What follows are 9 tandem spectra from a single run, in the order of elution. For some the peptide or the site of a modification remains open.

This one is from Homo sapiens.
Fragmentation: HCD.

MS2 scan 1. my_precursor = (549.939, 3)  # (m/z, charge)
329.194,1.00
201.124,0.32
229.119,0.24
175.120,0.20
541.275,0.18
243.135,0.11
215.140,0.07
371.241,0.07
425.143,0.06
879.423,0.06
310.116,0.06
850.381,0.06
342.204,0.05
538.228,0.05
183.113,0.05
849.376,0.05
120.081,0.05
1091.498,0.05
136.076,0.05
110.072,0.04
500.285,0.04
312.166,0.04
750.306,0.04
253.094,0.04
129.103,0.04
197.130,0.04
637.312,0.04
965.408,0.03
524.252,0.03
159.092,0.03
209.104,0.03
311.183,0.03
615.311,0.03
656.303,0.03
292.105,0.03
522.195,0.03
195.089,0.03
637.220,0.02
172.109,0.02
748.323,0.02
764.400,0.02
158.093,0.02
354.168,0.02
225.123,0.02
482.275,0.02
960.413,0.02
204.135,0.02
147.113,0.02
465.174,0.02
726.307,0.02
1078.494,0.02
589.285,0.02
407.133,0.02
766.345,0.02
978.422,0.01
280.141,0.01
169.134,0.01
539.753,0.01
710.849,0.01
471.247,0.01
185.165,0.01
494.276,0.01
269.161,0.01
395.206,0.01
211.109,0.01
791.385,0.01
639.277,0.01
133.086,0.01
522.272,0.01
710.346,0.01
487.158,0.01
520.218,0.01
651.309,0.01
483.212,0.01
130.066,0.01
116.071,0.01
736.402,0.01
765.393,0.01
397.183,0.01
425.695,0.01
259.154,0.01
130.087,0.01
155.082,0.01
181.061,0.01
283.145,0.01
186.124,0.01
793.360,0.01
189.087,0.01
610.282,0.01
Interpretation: VELEVLDGHDPDPGR (99%)
Precursor neutral mass: 1646.795 Da | Residues the ladder does not order: V1-E2, P11-D12, P13-G14
Explained peaks: 175.12 = y1; 329.19 = y3; 541.28 = y5; 656.30 = y6; 793.36 = y7; 397.18 = y7²⁺; 850.38 = y8; 425.70 = y8²⁺; 965.41 = y9; 483.21 = y9²⁺; 1078.49 = y10; 539.75 = y10²⁺; 589.29 = y11²⁺; 710.35 = y13²⁺; 229.12 = b2; 342.20 = b3; 471.25 = b4; 158.09 = y1-NH3; 311.18 = y3-H2O; 312.17 = y3-NH3; 524.25 = y5-NH3; 639.28 = y6-NH3; 211.11 = b2-H2O; 651.31 = b12-H2O²⁺; 201.12 = a2; 155.08 = PG internal; 195.09 = GH internal; 215.14 = EL-CO internal; 225.12 = EL-H2O internal; 243.14 = EL internal; 253.09 = HD internal; 310.12 = DGH internal; 425.14 = DGHD internal; 465.17 = HDPD internal; 110.07 = H immonium; 710.85 = y13²⁺+i

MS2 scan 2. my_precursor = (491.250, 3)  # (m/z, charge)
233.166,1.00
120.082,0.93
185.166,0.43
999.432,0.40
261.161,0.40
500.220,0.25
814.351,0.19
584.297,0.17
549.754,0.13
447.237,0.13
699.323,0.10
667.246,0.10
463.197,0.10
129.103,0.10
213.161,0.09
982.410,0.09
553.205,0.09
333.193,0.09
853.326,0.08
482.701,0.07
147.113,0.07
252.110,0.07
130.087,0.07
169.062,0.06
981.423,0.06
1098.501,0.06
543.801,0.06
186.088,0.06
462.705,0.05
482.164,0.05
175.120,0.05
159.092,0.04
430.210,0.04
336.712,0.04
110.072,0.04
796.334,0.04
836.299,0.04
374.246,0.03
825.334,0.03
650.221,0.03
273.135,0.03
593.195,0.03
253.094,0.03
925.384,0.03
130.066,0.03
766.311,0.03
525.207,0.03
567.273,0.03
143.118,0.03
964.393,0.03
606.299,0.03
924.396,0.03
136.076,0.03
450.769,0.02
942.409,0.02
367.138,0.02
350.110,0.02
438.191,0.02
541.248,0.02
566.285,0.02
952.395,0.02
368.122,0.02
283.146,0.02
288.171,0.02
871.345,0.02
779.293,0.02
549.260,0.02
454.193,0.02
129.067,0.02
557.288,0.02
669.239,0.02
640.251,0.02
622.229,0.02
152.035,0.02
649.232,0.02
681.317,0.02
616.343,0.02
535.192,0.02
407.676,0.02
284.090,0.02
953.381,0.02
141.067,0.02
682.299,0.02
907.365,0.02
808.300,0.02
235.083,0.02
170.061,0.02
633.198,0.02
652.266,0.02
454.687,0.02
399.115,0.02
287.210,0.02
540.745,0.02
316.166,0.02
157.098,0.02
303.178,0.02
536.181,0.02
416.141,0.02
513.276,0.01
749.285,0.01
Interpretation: LFLVGQDDHNWK (99%)
Precursor neutral mass: 1470.728 Da | Residues the ladder does not order: L1-F2
Explained peaks: 147.11 = y1; 333.19 = y2; 447.24 = y3; 584.30 = y4; 699.32 = y5; 814.35 = y6; 407.68 = y6²⁺; 942.41 = y7; 999.43 = y8; 500.22 = y8²⁺; 1098.50 = y9; 549.75 = y9²⁺; 606.30 = y10²⁺; 261.16 = b2; 374.25 = b3; 129.10 = y1-H2O; 130.09 = y1-NH3; 316.17 = y2-NH3; 430.21 = y3-NH3; 566.29 = y4-H2O; 567.27 = y4-NH3; 681.32 = y5-H2O; 682.30 = y5-NH3; 796.33 = y6-H2O; 924.40 = y7-H2O; 925.38 = y7-NH3; 462.71 = y7-H2O²⁺; 463.20 = y7-NH3²⁺; 981.42 = y8-H2O; 982.41 = y8-NH3; 540.75 = y9-H2O²⁺; 233.17 = a2; 157.10 = VG internal; 185.17 = LV-CO internal; 186.09 = GQ internal; 213.16 = LV internal; 252.11 = HN internal; 253.09 = DH internal; 367.14 = DHN internal; 368.12 = DDH internal; 416.14 = GQDD internal; 438.19 = HNW internal; 482.16 = DDHN internal; 110.07 = H immonium; 120.08 = F immonium; 159.09 = W immonium

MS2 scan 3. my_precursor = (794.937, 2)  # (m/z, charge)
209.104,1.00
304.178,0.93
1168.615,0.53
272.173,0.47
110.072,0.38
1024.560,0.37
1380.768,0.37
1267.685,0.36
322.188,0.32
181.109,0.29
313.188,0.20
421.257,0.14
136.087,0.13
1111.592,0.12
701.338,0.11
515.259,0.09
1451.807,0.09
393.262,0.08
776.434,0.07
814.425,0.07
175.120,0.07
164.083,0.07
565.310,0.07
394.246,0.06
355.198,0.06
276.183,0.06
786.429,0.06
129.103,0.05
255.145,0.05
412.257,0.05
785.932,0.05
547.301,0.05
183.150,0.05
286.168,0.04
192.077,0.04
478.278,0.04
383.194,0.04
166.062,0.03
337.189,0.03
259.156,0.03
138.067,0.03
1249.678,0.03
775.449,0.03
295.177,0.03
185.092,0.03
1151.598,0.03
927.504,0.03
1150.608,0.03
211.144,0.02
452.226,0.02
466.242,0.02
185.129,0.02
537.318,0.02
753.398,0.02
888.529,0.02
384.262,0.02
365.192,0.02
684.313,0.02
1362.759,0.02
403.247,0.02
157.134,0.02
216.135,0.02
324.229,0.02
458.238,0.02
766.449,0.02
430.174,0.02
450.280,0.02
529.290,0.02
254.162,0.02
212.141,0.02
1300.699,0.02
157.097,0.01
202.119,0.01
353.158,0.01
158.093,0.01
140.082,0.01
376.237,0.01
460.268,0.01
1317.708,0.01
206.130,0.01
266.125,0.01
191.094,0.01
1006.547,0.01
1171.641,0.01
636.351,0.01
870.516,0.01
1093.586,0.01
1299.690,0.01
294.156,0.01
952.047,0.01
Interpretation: HALVGSPIIWGGEPR (99%)
Precursor neutral mass: 1587.859 Da | Residues the ladder does not order: G12-E13
Explained peaks: 175.12 = y1; 272.17 = y2; 458.24 = y4; 515.26 = y5; 701.34 = y6; 814.43 = y7; 927.50 = y8; 1024.56 = y9; 1111.59 = y10; 1168.62 = y11; 1267.69 = y12; 1380.77 = y13; 1451.81 = y14; 209.10 = b2; 322.19 = b3; 421.26 = b4; 478.28 = b5; 565.31 = b6; 775.45 = b8; 888.53 = b9; 1317.71 = b13; 158.09 = y1-NH3; 254.16 = y2-H2O; 255.15 = y2-NH3; 684.31 = y6-NH3; 1006.55 = y9-H2O; 1093.59 = y10-H2O; 1150.61 = y11-H2O; 1151.60 = y11-NH3; 1249.68 = y12-H2O; 1362.76 = y13-H2O; 191.09 = b2-H2O; 304.18 = b3-H2O; 403.25 = b4-H2O; 460.27 = b5-H2O; 547.30 = b6-H2O; 870.52 = b9-H2O; 1299.69 = b13-H2O; 181.11 = a2; 393.26 = a4; 537.32 = a6; 785.93 = prec-H2O²⁺; 786.43 = prec-NH3²⁺; 129.10 = VG-CO internal; 157.10 = VG internal; 157.13 = AL-CO internal; 183.15 = PI-CO internal; 185.09 = SP internal; 185.13 = AL internal; 211.14 = PI internal; 324.23 = PII internal; 355.20 = GSPI internal; 430.17 = WGGE internal; 110.07 = H immonium; 1300.70 = b13-H2O+i

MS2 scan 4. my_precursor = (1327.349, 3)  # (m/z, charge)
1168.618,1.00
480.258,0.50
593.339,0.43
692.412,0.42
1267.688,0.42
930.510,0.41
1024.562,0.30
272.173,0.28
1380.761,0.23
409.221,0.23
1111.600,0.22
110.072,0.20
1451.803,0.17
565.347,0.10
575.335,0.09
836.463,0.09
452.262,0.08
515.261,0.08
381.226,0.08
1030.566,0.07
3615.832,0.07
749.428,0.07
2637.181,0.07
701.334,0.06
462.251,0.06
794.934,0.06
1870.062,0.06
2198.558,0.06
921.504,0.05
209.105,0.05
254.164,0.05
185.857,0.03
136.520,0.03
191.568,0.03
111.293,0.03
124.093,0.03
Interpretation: YPETGHYIEPPYFPLC[+57.0215]RASLHALVGSPIIWGGEPR (90%)
Precursor neutral mass: 3979.025 Da | Residues the ladder does not order: Y1-R17, A18-L20, P27-I29, G31-E33, P34-R35
Explained peaks: 272.17 = y2; 515.26 = y5; 701.33 = y6; 1024.56 = y9; 1111.60 = y10; 1168.62 = y11; 1267.69 = y12; 1380.76 = y13; 1451.80 = y14; 794.93 = y15²⁺; 930.51 = y18²⁺; 254.16 = y2-H2O; 921.50 = y18-H2O²⁺; 209.11 = HA internal; 409.22 = ASLH internal; 110.07 = H immonium

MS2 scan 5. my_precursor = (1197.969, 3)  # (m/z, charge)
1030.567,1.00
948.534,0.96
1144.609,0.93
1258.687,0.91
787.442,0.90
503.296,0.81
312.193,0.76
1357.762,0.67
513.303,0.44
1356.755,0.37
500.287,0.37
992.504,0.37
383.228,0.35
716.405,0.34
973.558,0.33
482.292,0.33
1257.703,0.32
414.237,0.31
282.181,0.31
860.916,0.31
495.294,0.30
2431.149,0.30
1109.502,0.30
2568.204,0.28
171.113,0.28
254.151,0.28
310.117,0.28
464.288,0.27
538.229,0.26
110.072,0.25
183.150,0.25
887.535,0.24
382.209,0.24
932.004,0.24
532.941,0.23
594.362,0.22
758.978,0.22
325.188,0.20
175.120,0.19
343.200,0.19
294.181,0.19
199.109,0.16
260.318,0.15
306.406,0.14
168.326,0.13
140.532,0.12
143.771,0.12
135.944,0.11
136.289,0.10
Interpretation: ISKGGELC[+57.0215]LSMASFLKGITAAVVINGSVANVGGTLR with an M+1 precursor (65%); else ISKGGELC[+57.0215]LSMASFLKGITAAVVIN[+0.9840]GSVANVGGTLR (20%)
The 1 Da shift has two readings: isotope or deamidation.
Source protein: Acyl-coenzyme A thioesterase 1 (ACOT1, Q86TX2) | Protein's organism: Homo sapiens | Precursor neutral mass: 3590.885 Da (M+1 peak)
Explained peaks, assuming the first: 175.12 = y1; 503.30 = y5; 716.41 = y7; 787.44 = y8; 973.56 = y10; 1030.57 = y11; 1144.61 = y12; 1257.70 = y13; 1356.76 = y14; 343.20 = b7²⁺; 312.19 = b3-NH3; 1357.76 = y14+i

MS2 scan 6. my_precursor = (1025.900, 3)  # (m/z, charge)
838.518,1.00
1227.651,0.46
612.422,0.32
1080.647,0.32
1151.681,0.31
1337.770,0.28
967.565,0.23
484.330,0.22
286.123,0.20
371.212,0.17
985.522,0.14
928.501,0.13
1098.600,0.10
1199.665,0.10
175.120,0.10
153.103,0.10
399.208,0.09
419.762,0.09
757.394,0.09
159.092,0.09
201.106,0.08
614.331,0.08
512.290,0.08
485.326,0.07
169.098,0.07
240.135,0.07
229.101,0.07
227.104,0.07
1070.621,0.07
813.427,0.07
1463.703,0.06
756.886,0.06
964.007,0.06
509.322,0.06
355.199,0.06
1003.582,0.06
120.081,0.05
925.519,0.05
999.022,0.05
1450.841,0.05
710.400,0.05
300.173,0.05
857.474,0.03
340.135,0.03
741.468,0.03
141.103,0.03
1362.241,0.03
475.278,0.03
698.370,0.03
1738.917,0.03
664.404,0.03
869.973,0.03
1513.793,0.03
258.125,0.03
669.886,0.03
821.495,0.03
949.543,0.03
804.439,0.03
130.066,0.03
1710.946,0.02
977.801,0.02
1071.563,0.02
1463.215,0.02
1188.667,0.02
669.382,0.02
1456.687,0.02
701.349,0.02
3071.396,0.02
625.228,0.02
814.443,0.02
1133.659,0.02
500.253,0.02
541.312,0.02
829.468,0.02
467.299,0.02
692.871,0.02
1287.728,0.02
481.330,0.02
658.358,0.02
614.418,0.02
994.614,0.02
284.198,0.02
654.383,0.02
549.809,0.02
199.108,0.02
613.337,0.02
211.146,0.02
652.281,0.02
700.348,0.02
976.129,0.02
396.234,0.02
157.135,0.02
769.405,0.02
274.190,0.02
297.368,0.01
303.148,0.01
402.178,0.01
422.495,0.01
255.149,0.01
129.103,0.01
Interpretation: RAPALGGSFAGLEPMGLLWALEPEKPLVR (99%)
Precursor neutral mass: 3074.678 Da | Residues the ladder does not order: R1-A4, G6-S8, P14-G16, P26-L27
Explained peaks: 175.12 = y1; 274.19 = y2; 484.33 = y4; 612.42 = y5; 741.47 = y6; 838.52 = y7; 419.76 = y7²⁺; 967.57 = y8; 1080.65 = y9; 1151.68 = y10; 1337.77 = y11; 669.38 = y11²⁺; 1450.84 = y12; 396.23 = b4; 509.32 = b5; 710.40 = b8; 857.47 = b9; 928.50 = b10; 985.52 = b11; 1098.60 = b12; 549.81 = b12²⁺; 1227.65 = b13; 614.33 = b13²⁺; 756.89 = b16²⁺; 813.43 = b17²⁺; 1738.92 = b18; 869.97 = b18²⁺; 467.30 = y4-NH3; 821.50 = y7-NH3; 949.54 = y8-H2O; 475.28 = y8-H2O²⁺; 1133.66 = y10-H2O; 481.33 = a5; 829.47 = a9; 1070.62 = a12; 1199.67 = a13; 1710.95 = a18; 141.10 = AP-CO internal; 169.10 = AP internal; 199.11 = EP-CO internal; 201.11 = PM-CO internal; 211.15 = PL internal; 227.10 = EP internal; 229.10 = PM internal; 240.14 = APA internal; 258.13 = WA internal; 284.20 = GLL internal; 286.12 = PMG internal; 300.17 = LW internal; 355.20 = PEK internal; 371.21 = LWA internal; 399.21 = PMGL internal; 500.25 = WALE internal; 512.29 = PMGLL internal; 664.40 = PEKPLV internal; 698.37 = PMGLLW internal; 120.08 = F immonium; 159.09 = W immonium; 669.89 = y11²⁺+i; 757.39 = b16²⁺+i

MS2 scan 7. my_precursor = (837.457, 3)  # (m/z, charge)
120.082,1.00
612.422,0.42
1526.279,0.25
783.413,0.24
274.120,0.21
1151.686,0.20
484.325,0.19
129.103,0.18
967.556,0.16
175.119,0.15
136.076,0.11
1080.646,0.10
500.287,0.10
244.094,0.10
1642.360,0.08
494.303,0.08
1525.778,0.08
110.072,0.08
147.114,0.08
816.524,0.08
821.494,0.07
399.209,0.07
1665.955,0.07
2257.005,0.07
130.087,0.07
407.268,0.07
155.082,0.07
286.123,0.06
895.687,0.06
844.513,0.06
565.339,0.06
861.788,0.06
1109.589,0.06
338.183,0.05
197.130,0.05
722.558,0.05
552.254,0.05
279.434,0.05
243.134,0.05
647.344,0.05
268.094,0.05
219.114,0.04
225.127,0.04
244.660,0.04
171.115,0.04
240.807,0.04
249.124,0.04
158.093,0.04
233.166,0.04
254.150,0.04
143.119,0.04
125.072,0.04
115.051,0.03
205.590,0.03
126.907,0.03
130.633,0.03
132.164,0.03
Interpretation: GSFAGLEPMGLLWALEPEKPLVR (90%)
Precursor neutral mass: 2509.349 Da | Residues the ladder does not order: G1-W13, E16-E18, P20-V22
Explained peaks: 175.12 = y1; 484.33 = y4; 612.42 = y5; 967.56 = y8; 1080.65 = y9; 1151.69 = y10; 158.09 = y1-NH3; 821.49 = y7-NH3; 274.12 = b3-H2O; 1525.78 = b15-H2O; 143.12 = GL-CO internal; 171.12 = GL internal; 219.11 = FA internal; 243.13 = LE internal; 286.12 = PMG internal; 399.21 = PMGL internal; 565.34 = PEKPL internal; 120.08 = F immonium

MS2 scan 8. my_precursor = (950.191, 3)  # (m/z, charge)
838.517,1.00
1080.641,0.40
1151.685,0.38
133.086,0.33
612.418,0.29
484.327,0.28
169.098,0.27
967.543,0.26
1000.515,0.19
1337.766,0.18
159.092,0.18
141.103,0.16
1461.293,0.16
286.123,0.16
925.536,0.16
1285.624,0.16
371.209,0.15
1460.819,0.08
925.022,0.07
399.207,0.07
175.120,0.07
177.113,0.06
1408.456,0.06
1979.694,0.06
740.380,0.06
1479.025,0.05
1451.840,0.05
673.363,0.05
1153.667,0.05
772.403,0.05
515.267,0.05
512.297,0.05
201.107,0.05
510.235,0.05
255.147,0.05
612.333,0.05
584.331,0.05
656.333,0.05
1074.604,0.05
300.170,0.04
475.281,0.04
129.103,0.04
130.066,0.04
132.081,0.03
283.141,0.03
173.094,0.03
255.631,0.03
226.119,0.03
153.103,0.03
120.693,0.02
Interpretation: PALGGSFAGLEPMGLLWALEPEKPLVR (90%)
Precursor neutral mass: 2847.551 Da | Residues the ladder does not order: P1-A2, L3-A8, G9-E11, P12-G14, L19-E20, P21-E22, P24-V26
Explained peaks: 175.12 = y1; 484.33 = y4; 612.42 = y5; 838.52 = y7; 1080.64 = y9; 1151.69 = y10; 1337.77 = y11; 925.02 = y16²⁺; 1074.60 = y19²⁺; 169.10 = b2; 1000.52 = b11; 1285.62 = b14; 475.28 = y8-H2O²⁺; 740.38 = b9-H2O; 141.10 = a2; 286.12 = PMG internal; 300.17 = LW internal; 371.21 = LWA internal; 399.21 = PMGL internal; 159.09 = W immonium

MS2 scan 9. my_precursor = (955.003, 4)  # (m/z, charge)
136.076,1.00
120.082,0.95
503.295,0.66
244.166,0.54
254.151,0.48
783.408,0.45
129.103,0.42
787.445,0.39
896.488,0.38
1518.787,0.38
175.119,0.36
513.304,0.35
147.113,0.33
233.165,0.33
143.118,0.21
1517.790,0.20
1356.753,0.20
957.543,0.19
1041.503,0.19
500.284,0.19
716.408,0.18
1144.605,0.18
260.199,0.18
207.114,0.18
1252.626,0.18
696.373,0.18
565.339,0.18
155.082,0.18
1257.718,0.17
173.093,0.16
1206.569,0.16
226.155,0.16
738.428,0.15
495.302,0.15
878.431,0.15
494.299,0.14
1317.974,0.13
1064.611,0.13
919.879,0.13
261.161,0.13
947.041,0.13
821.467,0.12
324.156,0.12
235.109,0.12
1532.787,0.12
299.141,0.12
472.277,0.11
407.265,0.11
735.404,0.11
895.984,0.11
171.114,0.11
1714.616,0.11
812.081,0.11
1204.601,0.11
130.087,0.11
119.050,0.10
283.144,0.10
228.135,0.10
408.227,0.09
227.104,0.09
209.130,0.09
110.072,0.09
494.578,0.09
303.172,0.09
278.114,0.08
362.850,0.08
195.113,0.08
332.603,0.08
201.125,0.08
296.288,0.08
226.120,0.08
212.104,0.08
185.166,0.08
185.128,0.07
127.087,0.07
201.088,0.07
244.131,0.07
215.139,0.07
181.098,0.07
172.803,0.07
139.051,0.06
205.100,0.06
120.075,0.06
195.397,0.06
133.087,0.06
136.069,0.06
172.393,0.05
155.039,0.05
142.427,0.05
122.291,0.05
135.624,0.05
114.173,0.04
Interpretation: [+43.0058]-VC[+57.0215]YMLQHPQVKGPGIGLLGISLGADIC[+57.0215]LSMASFLK (60%)
Precursor neutral mass: 3815.983 Da
Explained peaks: 147.11 = y1; 260.20 = y2; 407.27 = y3; 494.30 = y4; 565.34 = y5; 696.37 = y6; 783.41 = y7; 896.49 = y8; 1517.79 = b28²⁺; 129.10 = y1-H2O; 130.09 = y1-NH3; 212.10 = GPG internal; 228.14 = GIG internal; 110.07 = H immonium; 120.08 = F immonium; 136.08 = Y immonium